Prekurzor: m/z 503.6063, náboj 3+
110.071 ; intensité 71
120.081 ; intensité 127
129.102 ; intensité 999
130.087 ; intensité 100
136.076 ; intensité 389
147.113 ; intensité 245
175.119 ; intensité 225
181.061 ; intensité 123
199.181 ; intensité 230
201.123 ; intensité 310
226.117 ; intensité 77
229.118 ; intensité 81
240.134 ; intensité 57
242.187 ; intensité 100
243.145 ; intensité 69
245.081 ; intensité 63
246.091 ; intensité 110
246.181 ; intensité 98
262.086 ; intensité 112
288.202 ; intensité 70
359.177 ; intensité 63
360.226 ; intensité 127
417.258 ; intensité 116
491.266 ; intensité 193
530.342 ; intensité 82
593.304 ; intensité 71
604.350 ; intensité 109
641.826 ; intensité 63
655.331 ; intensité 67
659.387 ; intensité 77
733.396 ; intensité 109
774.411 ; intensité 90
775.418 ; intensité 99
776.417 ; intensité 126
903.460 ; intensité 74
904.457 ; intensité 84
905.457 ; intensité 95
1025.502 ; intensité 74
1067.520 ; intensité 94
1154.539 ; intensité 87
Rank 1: LLKEYQ[Deamidated]ELMNVK
Est. probability: 0.98
PTMs: deamidation on Q6
Chemical formula: C68H113N15O21S
Theoretical neutral mass: 1507.7956 Da
Intensity explained: 56%
Cleavages seen: 9 of 11
Neutral mass: 1507.797 Da
Fragment assignments:
147.113  y1
246.181  y2
360.226  y3
491.266  y4
604.350  y5
733.396  y6
1025.502  y8
1154.539  y9
641.826  y10(2+)
776.417  b6
905.457  b7
129.102  y1-18
130.087  y1-17
199.181  a2
359.177  int LMN
136.076  Y immonium

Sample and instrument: Sampled organism(s): Homo sapiens. Cells grown 72 h, crosslinked with DTBP, lysed in RIPA, cell bodies washed off, adhesion complexes scraped, acetone-precipitated, in-gel trypsin digested; nanoLC-MS/MS (UltiMate 3000, Q Exactive HF, 60 min gradient), Mascot/Scaffold spectral counting. Sample details: material: integrin adhesion complexes from keratinocytes; time: 72 h culture; extract: DTBP-crosslinked integrin adhesion complex isolation, in-gel trypsin digestion. Proteins were subjected to digestion with trypsin. MS instrument: Q Exactive HF.